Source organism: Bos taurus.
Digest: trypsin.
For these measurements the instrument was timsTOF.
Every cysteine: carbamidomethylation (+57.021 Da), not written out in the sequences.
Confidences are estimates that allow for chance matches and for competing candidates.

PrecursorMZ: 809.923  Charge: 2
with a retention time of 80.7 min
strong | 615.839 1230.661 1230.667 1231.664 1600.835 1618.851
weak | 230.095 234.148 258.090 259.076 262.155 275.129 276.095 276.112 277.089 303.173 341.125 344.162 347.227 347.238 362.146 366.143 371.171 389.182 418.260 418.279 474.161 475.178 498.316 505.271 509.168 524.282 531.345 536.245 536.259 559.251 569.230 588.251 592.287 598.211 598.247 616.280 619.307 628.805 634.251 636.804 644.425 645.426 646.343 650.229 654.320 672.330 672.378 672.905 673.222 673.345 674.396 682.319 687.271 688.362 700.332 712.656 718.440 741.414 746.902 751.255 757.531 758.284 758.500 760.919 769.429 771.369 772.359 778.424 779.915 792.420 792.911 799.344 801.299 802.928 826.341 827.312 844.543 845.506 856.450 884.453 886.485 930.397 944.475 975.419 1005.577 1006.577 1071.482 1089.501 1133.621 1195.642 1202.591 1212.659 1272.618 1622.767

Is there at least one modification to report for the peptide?
Yes: oxidation on M2.

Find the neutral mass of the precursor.
The neutral mass is 1617.831 Da, from (m/z − 1.00728) × 2.

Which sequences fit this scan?
QM(+15.99)LPECSLLLALSK
Assignment confidence: 99%

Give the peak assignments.
y2 (234.148) | y3 (347.227) | y4 (418.260) | y5 (531.345) | y6 (644.425) | y8 (844.543) | y10 (1133.621) | y11 (1230.667) | y11²⁺ (615.839) | y12²⁺ (672.378) | b2 (276.095) | b3 (389.182) | b8 (975.419) | b11 (1272.618) | y11-H2O (1212.659) | b2-H2O (258.090) | b2-NH3 (259.076) | b3-H2O (371.171) | b5-NH3 (598.247) | b6-NH3 (758.284) | b9-NH3 (1071.482) | precursor (1618.851) | internal-PECS (474.161) | internal-PECSLL (700.332) | y11 isotope (1231.664)

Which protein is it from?
NACHT, LRR and PYD domains-containing protein 9 (NLRP9, Q288C4), residues 268 to 281.

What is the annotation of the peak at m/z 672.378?
Ion: y12²⁺. m/z: 672.378. Corresponds to the last 12 residues (LPECSLLLALSK), charge 2+.

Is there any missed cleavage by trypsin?
No, none.

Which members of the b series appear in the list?
b2, b3, b8 and b11.